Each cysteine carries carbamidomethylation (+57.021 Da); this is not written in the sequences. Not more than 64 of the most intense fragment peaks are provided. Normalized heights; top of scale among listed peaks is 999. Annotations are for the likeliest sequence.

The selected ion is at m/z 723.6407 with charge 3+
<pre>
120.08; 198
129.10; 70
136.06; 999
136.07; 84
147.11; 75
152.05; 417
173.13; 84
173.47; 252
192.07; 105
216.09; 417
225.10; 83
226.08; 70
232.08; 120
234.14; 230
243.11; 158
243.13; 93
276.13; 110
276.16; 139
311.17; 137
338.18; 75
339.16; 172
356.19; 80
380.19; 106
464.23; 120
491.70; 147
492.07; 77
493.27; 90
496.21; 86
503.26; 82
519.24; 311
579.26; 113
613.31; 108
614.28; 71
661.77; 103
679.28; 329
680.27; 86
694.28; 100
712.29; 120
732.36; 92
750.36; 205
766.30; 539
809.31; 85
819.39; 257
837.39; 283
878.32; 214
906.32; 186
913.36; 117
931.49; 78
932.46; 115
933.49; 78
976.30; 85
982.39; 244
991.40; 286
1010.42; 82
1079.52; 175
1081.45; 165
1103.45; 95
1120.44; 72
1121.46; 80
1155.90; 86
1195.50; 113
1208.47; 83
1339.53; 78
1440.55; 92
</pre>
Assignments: 120.08: Imm-F; 225.10: b2-H2O; 226.08: b2-NH3; 243.11: b2; 276.16: y2; 338.18: b3-H2O; 339.16: b3-NH3; 356.19: b3; 491.70: y9-H3PO4++; 503.26: b4; 519.24: y5; 613.31: b5-H2O; 614.28: b5-NH3; 679.28: y6; 680.27: y6 isotope; 732.36: b6; 766.30: y7; 913.36: y8; 982.39: y9-H3PO4; 1081.45: y10-H3PO4; 1195.50: y11-H3PO4; 1339.53: y13-H3PO4
Candidate sequences:
* QNLFQTGSNVS[+79.9663]FSCGGETR	confident, 99%
Molecular formula: C86H134N27O35PS
Precursor error: +0.4 ppm
Intensity explained: 34%
Bonds covered: 9 of 18
Protein: Oxysterol-binding protein-related protein 3 (OSBPL3, Q9H4L5)
Measured neutral mass: 2167.900 Da

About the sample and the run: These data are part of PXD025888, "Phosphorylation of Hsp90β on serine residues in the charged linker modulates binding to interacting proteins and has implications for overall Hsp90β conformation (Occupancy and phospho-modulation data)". Species of origin: Homo sapiens. The measurements were made on Orbitrap Fusion.